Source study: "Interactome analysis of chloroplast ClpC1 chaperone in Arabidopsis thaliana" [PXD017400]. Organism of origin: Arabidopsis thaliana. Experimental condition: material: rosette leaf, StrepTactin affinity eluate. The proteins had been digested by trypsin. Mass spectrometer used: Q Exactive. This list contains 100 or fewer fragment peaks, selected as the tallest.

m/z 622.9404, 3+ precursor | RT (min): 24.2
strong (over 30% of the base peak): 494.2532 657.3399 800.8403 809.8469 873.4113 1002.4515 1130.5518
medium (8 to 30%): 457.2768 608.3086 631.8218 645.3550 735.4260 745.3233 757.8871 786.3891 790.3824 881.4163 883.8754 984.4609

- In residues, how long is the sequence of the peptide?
  Residues: 15.

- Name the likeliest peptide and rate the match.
    TFEDDEKESEYGYVR, probability 99%

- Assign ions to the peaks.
    657.34 y5
  745.32 y12²⁺
  786.39 y6
  800.84 y13-H2O²⁺
  809.85 y13²⁺
  873.41 y7
  1002.45 y8
  1130.55 y9

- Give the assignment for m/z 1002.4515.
  The peak at m/z 1002.4515 is y8: the last 8 residues (ESEYGYVR), charge 1+.

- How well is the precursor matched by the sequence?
  Against the calculated m/z of 622.9391, the error is +2.0 ppm.

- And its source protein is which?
  V-type proton ATPase catalytic subunit A (VHA-A, O23654), residues 11 to 25.